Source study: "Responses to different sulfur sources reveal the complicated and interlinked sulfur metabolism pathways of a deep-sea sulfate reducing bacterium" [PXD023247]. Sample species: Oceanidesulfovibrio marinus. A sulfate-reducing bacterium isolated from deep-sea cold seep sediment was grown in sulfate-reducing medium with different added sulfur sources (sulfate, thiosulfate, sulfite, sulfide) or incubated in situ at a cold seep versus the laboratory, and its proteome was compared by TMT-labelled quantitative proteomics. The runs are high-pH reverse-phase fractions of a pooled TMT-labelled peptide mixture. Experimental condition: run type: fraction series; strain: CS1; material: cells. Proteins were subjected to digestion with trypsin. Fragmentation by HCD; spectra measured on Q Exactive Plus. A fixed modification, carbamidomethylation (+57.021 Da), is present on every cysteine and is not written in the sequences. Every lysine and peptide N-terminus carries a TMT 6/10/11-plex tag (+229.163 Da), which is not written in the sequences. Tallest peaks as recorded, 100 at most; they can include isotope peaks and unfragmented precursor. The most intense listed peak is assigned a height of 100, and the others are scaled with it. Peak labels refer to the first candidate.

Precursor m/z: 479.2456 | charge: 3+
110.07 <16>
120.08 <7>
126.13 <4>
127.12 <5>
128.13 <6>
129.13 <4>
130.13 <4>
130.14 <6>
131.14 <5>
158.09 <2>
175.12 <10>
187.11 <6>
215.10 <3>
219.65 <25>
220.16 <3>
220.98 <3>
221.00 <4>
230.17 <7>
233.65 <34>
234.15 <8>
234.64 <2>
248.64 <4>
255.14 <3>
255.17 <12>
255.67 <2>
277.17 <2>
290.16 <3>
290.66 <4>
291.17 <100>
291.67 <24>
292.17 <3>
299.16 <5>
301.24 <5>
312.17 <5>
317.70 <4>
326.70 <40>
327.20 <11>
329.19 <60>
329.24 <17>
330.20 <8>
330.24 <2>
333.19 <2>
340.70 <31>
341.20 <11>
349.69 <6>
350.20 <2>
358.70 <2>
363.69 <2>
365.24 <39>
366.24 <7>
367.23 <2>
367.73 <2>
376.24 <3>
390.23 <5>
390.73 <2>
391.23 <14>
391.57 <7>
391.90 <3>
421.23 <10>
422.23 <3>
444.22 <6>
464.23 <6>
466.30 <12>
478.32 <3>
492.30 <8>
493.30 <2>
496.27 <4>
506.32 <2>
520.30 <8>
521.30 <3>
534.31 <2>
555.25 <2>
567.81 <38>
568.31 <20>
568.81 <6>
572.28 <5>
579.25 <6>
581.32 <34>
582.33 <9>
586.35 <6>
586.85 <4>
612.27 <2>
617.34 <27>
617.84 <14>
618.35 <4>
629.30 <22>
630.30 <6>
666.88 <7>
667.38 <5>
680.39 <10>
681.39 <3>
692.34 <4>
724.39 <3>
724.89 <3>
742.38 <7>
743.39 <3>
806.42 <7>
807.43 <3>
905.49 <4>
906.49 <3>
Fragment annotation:
110.07,H immonium
120.08,F immonium
126.13,reporter
127.12,reporter
128.13,reporter
129.13,reporter
130.13,reporter
130.14,reporter
131.14,reporter
158.09,y1-NH3
175.12,y1
230.17,whole tag
248.64,b2^2+
290.16,b3-H2O^2+
299.16,b3^2+
333.19,y3
363.69,b4-H2O^2+
464.23,y4
496.27,b2
579.25,y5
692.34,y6
Match: EHTFLDMGTR - fairly high
Mods: only the fixed ones
Elemental formula: C59[13C]4H99N16[15N]O19S
Precursor error: +1.5 ppm
Order not fixed by the main ion series: E1-H2, G8-T9